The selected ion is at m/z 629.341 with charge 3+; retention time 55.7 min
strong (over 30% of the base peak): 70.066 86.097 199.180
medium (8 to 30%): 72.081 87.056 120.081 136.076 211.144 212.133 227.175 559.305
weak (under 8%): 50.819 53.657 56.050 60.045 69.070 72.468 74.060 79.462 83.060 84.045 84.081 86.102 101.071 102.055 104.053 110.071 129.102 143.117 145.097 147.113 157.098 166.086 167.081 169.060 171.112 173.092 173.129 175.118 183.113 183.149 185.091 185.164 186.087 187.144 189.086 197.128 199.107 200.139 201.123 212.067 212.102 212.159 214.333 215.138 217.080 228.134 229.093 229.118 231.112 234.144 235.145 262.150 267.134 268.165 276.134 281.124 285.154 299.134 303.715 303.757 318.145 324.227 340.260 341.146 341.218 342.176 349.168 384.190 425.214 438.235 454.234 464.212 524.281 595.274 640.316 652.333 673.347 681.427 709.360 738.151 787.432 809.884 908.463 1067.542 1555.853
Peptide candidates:
- LIILNNPSNPTGQVYSR, 0.99
Mods: none; Molecular formula: C83H136N24O26; Theoretical neutral mass: 1885.0058 Da; Explained intensity: 63%; Backbone bonds with an ion: 10 of 16; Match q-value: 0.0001; Residues whose order the peaks leave open: L4-N6, P7-N9, P10-T11
Ion assignments: 175.12 y1 | 262.15 y2 | 425.21 y3 | 524.28 y4 | 652.33 y5 | 709.36 y6 | 454.23 y8++ | 227.18 b2 | 340.26 b3 | 681.43 b6 | 199.18 a2 | 157.10 internal-PS-CO | 167.08 internal-PS-H2O | 171.11 internal-PT-CO | 185.09 internal-PS | 186.09 internal-GQ | 199.11 internal-PT | 200.14 internal-LN-CO | 212.10 internal-NP | 228.13 internal-LN | 229.09 internal-NN | 281.12 internal-NPS-H2O | 285.15 internal-GQV | 299.13 internal-NPS | 341.22 internal-ILN | 342.18 internal-LNN | 60.05 S immonium | 70.07 P immonium | 72.08 V immonium | 74.06 T immonium | 84.05 Q-NH3 immonium | 86.10 L/I immonium | 87.06 N immonium | 101.07 Q immonium | 136.08 Y immonium

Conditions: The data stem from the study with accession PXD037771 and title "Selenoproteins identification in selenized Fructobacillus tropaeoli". The sample originates from Fructobacillus tropaeoli. The sample: strain: CRL 2034; material: cell-free extract; medium: MRSf; time: 24 h growth; extract: size-exclusion chromatography selenium peak fraction, trypsin digest. Enzyme used for proteolysis: trypsin. The measurements used Q Exactive HF as the mass spectrometer and HCD for fragmentation.